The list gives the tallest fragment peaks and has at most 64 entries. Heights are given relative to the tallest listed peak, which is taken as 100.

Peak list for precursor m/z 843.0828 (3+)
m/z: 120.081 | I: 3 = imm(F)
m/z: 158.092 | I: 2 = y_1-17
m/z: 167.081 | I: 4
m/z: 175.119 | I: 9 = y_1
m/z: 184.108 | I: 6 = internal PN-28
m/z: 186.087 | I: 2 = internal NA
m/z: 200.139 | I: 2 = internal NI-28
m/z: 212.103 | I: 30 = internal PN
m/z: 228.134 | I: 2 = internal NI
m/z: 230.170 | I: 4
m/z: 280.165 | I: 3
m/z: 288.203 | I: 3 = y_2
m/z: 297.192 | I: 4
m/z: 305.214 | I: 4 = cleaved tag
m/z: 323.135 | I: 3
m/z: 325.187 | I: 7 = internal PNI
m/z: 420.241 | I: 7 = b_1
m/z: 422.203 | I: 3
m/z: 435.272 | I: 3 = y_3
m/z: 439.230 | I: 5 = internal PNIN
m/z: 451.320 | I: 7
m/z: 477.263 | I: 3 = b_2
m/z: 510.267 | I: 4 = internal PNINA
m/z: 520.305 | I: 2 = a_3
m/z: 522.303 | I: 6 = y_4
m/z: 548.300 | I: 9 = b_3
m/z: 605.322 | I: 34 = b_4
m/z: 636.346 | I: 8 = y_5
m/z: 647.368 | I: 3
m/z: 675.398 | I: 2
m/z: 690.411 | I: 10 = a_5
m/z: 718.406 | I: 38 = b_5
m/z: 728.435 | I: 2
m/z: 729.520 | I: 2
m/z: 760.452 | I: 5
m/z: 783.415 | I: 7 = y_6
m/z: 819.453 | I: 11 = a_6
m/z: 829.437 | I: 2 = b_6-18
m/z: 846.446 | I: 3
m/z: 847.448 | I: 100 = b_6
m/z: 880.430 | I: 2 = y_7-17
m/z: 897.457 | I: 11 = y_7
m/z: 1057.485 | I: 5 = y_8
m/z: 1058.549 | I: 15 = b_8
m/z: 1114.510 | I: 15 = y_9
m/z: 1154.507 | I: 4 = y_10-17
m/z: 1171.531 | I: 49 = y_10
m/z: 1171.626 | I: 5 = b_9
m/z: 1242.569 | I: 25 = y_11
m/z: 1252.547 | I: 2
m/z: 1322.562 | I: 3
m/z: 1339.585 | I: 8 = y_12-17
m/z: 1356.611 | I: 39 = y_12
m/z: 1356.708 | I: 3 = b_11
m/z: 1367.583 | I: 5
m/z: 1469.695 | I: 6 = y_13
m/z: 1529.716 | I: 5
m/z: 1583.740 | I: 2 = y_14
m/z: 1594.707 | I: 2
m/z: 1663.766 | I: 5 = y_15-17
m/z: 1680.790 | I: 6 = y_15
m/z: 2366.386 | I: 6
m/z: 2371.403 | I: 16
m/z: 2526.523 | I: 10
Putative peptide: [TMTpro]-N[Deamidated]GAGLEPNINAGGC[Carbamidomethyl]NFNSFLR
Probability: 0.99
Next best: nothing close
Formula: C102[13C]7H168N30[15N]2O35S | Calculated mass: 2526.2246 Da | Bond coverage: 20 of 20 | Protein: Phospholipid phosphatase-related protein type 4 (Plppr4, Q7TMB7) | Location: 154-174 | Taxon: Rattus norvegicus | Observed mass: 2526.227 Da | Residues whose order the peaks leave open: none

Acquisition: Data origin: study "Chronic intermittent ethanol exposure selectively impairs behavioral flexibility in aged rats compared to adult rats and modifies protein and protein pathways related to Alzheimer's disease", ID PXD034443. The analysed material came from Rattus norvegicus. The sample: material: hippocampus; time: young adult (8 weeks old at start); tmt mix: ethanol gavage and water gavage rats; fraction: 22. Protease for the digest: trypsin. Tandem mass spectra were obtained on Q Exactive HF.